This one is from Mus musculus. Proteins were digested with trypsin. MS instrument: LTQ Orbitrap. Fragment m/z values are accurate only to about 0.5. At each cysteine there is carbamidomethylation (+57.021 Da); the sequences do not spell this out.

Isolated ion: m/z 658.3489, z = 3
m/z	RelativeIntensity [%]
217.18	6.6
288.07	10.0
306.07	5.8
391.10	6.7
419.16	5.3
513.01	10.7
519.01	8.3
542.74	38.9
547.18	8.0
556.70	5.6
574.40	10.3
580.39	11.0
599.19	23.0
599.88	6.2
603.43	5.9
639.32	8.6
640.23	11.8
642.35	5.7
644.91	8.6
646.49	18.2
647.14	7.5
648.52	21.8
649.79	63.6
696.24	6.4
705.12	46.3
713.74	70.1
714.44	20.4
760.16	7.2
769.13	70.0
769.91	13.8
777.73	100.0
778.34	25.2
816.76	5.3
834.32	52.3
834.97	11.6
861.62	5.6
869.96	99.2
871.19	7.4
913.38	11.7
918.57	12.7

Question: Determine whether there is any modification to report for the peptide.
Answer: Yes. To be listed: a heavy SILAC label on R16 and a heavy SILAC label on R17.

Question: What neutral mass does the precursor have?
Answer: The calculation (m/z − 1.00728) × 3 returns 1972.025 Da.

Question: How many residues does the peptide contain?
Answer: Residue count: 17.

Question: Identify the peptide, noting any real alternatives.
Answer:
1. FSALQQTLPAENTDNR(+6.02)R(+6.02) (confident, 99%)

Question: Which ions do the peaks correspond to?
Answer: 217.18 b2-H2O | 288.07 b3-H2O | 306.07 b3 | 419.16 b4 | 519.01 y13 3+ | 542.74 y9 2+ | 547.18 b5 | 556.70 y14 3+ | 580.39 y15 3+ | 599.19 y10 2+ | 649.79 y11 2+ | 713.74 y12 2+ | 777.73 y13 2+ | 834.32 y14 2+ | 869.96 y15 2+ | 913.38 y16 2+

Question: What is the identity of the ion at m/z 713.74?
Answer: At m/z 713.74 the ion is y12 2+, which denotes the last 12 residues (QTLPAENTDNRR), charge 2+.

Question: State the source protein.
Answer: Eukaryotic translation initiation factor 4 gamma 1 (Eif4g1, Q6NZJ6), residues 1125 to 1141.

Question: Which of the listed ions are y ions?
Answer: y9, y10, y11, y12, y13, y14, y15 and y16.

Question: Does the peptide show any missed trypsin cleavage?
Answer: Missed sites: 0.